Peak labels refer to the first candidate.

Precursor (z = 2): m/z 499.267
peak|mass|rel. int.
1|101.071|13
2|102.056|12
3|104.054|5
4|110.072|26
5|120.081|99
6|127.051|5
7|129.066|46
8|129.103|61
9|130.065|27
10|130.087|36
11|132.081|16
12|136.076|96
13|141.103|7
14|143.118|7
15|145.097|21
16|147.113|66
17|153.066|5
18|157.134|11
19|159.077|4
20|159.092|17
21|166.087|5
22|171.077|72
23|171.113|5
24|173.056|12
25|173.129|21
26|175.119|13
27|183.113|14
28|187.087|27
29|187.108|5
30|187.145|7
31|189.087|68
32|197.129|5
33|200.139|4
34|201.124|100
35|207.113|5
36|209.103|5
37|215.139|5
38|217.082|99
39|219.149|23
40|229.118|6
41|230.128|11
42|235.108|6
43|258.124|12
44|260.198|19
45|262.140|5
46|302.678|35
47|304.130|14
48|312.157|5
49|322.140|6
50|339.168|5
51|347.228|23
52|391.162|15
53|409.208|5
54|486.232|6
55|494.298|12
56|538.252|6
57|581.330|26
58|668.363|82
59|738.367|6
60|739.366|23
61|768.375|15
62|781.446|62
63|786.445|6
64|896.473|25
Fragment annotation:
120.08 → imm F
129.10 → y1-H2O
130.09 → y1-NH3
147.11 → y1
173.13 → internal LS-CO
183.11 → internal LS-H2O
189.09 → a2
201.12 → internal LS
207.11 → internal SF-CO
217.08 → b2
229.12 → internal DL
235.11 → internal SF
260.20 → y2
304.13 → internal SSF-H2O
312.16 → b3-H2O
322.14 → internal SSF
347.23 → y3
494.30 → y4
581.33 → y5
668.36 → y6
781.45 → y7
896.47 → y8
Peptide call: TDLSSFSLK
Confidence in the match: secure
Other possibilities: none close
PTMs: none; Calculated mass: 996.5128 Da; Intensity explained: 57%; Backbone bonds with an ion: 8 of 8; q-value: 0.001; Order not fixed by the main ion series: none

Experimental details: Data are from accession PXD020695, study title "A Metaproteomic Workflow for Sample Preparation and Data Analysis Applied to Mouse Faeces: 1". Experimental condition: organism: mouse gut metagenome; material: faeces. Enzyme: trypsin. The peptide ions were fragmented by HCD; the mass spectrometer was Q Exactive HF.